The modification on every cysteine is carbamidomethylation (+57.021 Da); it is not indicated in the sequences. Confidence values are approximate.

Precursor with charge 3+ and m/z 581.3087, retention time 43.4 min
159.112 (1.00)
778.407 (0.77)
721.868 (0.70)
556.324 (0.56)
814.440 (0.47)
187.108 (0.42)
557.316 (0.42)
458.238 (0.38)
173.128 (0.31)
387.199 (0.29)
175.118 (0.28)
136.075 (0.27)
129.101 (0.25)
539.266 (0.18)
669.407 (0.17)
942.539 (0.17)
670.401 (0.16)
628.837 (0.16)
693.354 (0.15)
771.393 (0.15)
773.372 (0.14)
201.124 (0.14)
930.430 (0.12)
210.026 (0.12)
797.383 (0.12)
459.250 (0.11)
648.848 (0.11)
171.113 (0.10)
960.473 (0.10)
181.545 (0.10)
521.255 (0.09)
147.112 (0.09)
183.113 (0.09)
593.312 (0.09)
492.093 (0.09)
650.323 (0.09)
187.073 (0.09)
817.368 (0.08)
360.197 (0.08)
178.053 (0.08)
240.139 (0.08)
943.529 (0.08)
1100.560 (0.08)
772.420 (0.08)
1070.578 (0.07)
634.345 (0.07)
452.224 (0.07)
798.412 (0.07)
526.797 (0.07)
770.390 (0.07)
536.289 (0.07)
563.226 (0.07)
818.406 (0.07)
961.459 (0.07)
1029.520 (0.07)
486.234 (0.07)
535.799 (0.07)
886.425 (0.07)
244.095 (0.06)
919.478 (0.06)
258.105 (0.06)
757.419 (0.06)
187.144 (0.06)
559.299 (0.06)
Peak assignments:
175.118,y(1)
387.199,y(3)
458.238,y(4)
670.401,y(6)
757.419,y(7)
814.440,y(8)
942.539,y(9)
1070.578,y(10)
535.799,y(10)++
628.837,y(12)++
693.354,y(13)++
721.868,y(14)++
778.407,y(15)++
187.108,b(2)
593.312,b(12)++
526.797,y(10)-H2O++
159.112,a(2)
171.113,int LG
173.128,int SL-CO
183.113,int SL-H2O
187.073,int GE
201.124,int SL
244.095,int DQ
Interpretation: SVLGEADQKGSLVAPDR
Est. probability: 99%
Mods: none | Chemical formula: C73H124N22O27 | Calculated mass: 1740.9006 Da | Bonds covered: 13 of 16 | Source protein: Alanine--tRNA ligase, cytoplasmic (AARS1, P49588) | Protein positions: 617-633 | Protein's organism: Homo sapiens | Precursor neutral mass: 1740.904 Da

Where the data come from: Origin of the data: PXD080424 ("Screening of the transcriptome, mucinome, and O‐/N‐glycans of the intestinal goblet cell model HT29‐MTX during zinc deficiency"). Species of origin: Homo sapiens. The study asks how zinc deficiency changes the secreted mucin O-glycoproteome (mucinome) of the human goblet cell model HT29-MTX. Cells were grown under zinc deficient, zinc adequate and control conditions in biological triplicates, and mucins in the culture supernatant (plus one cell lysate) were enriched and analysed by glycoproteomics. The sample was digested using trypsin. Run on Orbitrap Eclipse, fragmented with HCD.